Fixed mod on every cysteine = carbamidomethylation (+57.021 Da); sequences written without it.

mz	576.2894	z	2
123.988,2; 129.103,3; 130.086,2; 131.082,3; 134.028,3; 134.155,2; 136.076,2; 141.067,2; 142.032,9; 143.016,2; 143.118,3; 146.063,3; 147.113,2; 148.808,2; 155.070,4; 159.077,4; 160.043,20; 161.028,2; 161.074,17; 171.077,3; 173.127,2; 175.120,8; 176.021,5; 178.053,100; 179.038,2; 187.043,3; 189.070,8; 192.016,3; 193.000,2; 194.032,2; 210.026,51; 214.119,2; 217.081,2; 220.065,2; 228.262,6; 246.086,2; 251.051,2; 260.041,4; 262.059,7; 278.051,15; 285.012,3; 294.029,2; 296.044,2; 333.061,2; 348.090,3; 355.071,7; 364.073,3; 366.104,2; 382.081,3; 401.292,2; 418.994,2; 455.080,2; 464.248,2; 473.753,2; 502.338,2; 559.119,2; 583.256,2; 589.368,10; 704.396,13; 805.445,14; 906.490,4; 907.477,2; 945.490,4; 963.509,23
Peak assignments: 175.120 = y1 +R | 401.292 = y3 +LI | 502.338 = y4 +T | 589.368 = y5 +S | 704.396 = y6 +D | 805.445 = y7 +T | 906.490 = y8 +T | 963.509 = y9 +G | 189.070 = b2 +GM | 473.753 = y9-NH3²⁺ | 161.074 = a2
Ranked matches:
* GMGTTDSTLIR: 99%
Calculated monoisotopic mass: 1150.5652 Da; Mass error: -0.8 ppm; Explained intensity: 24%; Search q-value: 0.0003; Neutral mass: 1150.564 Da

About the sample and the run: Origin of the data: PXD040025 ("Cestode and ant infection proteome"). In terms of species, the sample is from Temnothorax nylanderi. The peptides come from proteins digested with trypsin. Spectra were acquired by HCD fragmentation; the instrument was Q Exactive HF.